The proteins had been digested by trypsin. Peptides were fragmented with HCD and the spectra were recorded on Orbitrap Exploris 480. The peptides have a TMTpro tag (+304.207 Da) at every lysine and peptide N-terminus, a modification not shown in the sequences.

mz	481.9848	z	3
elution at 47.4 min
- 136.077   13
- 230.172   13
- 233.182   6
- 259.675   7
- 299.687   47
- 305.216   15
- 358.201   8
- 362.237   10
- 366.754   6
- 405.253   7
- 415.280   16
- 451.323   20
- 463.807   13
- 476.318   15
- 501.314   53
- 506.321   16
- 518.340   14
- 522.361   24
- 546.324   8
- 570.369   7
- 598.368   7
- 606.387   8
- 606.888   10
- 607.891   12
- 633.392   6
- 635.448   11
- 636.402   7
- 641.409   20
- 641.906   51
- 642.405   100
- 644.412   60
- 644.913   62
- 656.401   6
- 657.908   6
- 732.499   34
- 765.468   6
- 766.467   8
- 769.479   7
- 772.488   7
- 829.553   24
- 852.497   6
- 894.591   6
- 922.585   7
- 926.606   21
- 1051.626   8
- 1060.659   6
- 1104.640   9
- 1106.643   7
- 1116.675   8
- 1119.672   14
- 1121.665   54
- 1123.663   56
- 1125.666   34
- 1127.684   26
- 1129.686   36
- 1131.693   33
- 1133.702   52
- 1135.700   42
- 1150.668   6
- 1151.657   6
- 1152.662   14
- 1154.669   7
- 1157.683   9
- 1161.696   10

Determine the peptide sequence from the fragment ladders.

A neutral mass of 1442.933 Da follows from the precursor at m/z 481.9848 with charge 3+.

The y series goes from the C-terminus, and its starting value is water plus a proton (19.018):
y1 451.323: +432.305 = K(+304.21)
y2 522.361: +71.038 = A
y3 635.448: +113.087 = L/I
y4 732.499: +97.051 = P
y5 829.553: +97.054 = P
y6 926.606: +97.053 = P
Difference between MH+ and the last y ion: 517.33 = a gap that fits G + R, or N + V, after taking off the terminal +304.21 (order open)

The b series is read from the N-terminus and starts from a proton (1.007):
b1 362.237: +361.230 = G with the terminal +304.21
b2 518.340: +156.103 = R
b? 922.585: +404.245 = an unresolved gap
Between the last b ion and the whole peptide (MH+ - H2O): 503.34 = a gap that fits A + K(+304.21) (order open)

Sequence matched: GRPPPLAK (theoretical mass 1442.922 Da). The masses do not tell L from I, so that choice is not read from the ladders.

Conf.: 99%
Ion assignments: 259.68 b2++ | 299.69 b3-NH3++ | 305.22 whole tag | 362.24 b1 | 366.75 y4++ | 405.25 b5++ | 415.28 y5++ | 451.32 y1 | 463.81 y6++ | 501.31 b2-NH3 | 518.34 b2 | 522.36 y2 | 598.37 b3-NH3 | 635.45 y3 | 732.50 y4 | 829.55 y5 | 894.59 a6 | 922.59 b6 | 926.61 y6